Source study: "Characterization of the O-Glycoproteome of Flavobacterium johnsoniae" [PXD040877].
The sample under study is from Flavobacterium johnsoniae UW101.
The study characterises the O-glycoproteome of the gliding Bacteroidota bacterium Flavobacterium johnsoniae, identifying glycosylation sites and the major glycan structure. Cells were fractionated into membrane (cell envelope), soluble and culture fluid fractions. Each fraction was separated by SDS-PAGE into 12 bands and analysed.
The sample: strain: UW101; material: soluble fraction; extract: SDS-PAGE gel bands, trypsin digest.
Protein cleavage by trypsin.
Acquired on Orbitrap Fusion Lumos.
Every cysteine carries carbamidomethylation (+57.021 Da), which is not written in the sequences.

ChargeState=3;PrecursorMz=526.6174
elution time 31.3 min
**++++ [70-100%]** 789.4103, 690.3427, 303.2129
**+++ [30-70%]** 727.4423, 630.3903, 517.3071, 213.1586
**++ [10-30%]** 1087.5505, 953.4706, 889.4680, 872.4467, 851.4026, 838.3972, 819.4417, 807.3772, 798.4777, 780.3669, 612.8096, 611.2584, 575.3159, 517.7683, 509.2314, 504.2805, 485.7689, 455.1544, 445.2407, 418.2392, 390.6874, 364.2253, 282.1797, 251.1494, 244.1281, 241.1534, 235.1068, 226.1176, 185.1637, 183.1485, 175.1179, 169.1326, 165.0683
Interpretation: (+26)-TIIHCEAPLVDKR [moderate]
Identified fragments: y1 175.1179; y2 303.2129; y3 418.2392; y4 517.3071; y5 630.3903; y6 727.4423; y6++ 364.2253; y7 798.4777; y9 1087.5505; y10++ 612.8096; b2 241.1534; b6 780.3669; b6++ 390.6874; b7 851.4026; a2 213.1586; DK internal 244.1281; IH internal 251.1494; APL internal 282.1797